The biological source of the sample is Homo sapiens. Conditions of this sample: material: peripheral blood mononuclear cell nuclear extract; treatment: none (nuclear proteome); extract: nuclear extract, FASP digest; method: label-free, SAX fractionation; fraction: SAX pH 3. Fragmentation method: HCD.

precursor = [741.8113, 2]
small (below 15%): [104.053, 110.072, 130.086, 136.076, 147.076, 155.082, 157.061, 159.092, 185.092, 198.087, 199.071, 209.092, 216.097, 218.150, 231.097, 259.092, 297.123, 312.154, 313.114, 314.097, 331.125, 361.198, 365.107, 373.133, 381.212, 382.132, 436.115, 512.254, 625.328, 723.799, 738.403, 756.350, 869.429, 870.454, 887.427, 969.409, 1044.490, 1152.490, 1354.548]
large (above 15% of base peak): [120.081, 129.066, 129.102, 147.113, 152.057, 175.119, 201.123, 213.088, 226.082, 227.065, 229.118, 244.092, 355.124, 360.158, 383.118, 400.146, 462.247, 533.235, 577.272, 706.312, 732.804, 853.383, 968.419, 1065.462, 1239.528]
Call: QDSSPDFEDTWR
Match confidence: 99%
Could also be: none
Chemical formula: C63H87N17O25
Calculated monoisotopic mass: 1481.6059 Da
Share of listed intensity explained: 60%
Taxon: Homo sapiens
Neutral mass: 1481.608 Da
Stretches of unproven order: P5-D6
Annotated peaks:
175.119 y1
361.198 y2
462.247 y3
577.272 y4
706.312 y5
853.383 y6
1065.462 y8
533.235 y8++
1152.490 y9
1239.528 y10
1354.548 y11
244.092 b2
331.125 b3
226.082 b2-H2O
227.065 b2-NH3
313.114 b3-H2O
314.097 b3-NH3
400.146 b4-H2O
216.097 a2
732.804 parent-H2O++
185.092 internal SP
213.088 internal PD
360.158 internal PDF
120.081 imm(F)
159.092 imm(W)